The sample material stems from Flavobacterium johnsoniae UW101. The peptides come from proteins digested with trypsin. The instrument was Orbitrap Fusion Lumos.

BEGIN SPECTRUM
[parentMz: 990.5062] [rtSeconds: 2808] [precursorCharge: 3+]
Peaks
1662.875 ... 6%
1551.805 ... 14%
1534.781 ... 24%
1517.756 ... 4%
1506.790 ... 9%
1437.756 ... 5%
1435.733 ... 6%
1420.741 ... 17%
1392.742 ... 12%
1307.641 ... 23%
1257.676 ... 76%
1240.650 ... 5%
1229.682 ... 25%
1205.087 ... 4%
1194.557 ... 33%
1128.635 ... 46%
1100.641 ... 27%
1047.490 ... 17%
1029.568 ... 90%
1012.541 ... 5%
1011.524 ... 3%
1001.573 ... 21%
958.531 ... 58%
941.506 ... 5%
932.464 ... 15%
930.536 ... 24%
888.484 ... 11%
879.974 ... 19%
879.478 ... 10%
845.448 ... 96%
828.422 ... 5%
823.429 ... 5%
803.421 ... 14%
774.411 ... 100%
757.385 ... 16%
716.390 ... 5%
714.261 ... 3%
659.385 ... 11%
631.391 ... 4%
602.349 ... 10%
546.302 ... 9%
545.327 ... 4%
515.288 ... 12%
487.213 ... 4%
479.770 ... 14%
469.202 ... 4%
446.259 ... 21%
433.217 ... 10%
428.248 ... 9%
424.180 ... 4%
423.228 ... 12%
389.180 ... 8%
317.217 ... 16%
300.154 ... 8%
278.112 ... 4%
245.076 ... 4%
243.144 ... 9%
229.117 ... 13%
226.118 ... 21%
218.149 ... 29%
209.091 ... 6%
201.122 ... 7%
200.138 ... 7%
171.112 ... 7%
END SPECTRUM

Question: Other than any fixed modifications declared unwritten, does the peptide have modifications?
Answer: None.

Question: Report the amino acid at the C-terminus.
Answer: K, lysine.

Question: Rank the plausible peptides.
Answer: {"RFEILDAIAVEYNKLFDESNGVEVAK": 0.99}

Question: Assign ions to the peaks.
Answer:
218.149: y2
317.217: y3
446.259: y4
545.327: y5
602.349: y6
716.390: y7
803.421: y8
932.464: y9
1047.490: y10
1194.557: y11
1307.641: y12
1435.733: y13
433.217: b3
546.302: b4
659.385: b5
774.411: b6
845.448: b7
423.228: b7++
958.531: b8
479.770: b8++
1029.568: b9
515.288: b9++
1128.635: b10
1257.676: b11
1420.741: b12
1534.781: b13
1662.875: b14
888.484: b15++
200.138: y2-H2O
201.122: y2-NH3
428.248: y4-H2O
757.385: b6-NH3
828.422: b7-NH3
941.506: b8-NH3
1012.541: b9-NH3
1240.650: b11-NH3
1517.756: b13-NH3
823.429: b14-NH3++
879.478: b15-H2O++
879.974: b15-NH3++
631.391: a5
930.536: a8
1001.573: a9
1100.641: a10
1229.682: a11
1392.742: a12
1506.790: a13
171.112: int AV
229.117: int LD
243.144: int NK
245.076: int DE
278.112: int YN
300.154: int LDA

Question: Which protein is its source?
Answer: ATP synthase subunit delta (atpH, A5FL33), residues 85 to 110.